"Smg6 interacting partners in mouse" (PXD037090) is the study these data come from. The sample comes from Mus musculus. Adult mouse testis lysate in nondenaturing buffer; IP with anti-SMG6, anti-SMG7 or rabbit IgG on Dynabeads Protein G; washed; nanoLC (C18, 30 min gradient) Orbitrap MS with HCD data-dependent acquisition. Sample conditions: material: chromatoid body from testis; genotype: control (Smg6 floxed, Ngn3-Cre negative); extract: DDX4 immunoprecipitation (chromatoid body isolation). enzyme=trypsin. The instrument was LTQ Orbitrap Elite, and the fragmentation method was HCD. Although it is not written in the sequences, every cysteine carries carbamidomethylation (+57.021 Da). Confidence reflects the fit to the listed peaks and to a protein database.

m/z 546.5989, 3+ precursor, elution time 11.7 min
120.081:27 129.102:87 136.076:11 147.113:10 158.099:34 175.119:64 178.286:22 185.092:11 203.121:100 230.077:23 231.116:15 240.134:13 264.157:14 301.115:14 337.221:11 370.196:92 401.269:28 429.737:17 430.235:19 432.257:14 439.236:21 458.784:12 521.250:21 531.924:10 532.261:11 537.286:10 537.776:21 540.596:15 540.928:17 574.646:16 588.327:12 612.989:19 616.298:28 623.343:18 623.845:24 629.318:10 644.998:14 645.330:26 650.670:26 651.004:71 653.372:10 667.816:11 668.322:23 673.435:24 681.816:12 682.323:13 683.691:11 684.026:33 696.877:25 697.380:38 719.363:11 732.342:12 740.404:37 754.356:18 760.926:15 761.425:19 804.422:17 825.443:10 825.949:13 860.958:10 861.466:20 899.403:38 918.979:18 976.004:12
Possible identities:
1. [Acetyl]-ATRRPDGSSFNMTR: firm, 99%
Mods: acetylation on the N-terminus; Formula: C66H108N24O23S; Calculated mass: 1636.7740 Da; Precursor mass error: +0.5 ppm; Matched intensity: 27%; Backbone bonds with an ion: 7 of 13; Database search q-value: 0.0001; Protein match: Fructose-bisphosphate aldolase (Aldoa, A6ZI44); Location: 2-15
Peak annotations: 175.12 (y1 +R) | 521.25 (y4 +NMT) | 668.32 (y5 +F) | 899.40 (y8 +GSS) | 264.16 (b4++) | 370.20 (b6++ +PD) | 616.30 (b11++) | 681.82 (b12++ +M) | 732.34 (b13++ +T) | 754.36 (y13-NH3++) | 540.60 (precursor-H2O+++) | 540.93 (precursor-NH3+++) | 120.08 (immonium F) | 682.32 (b12++ iso1)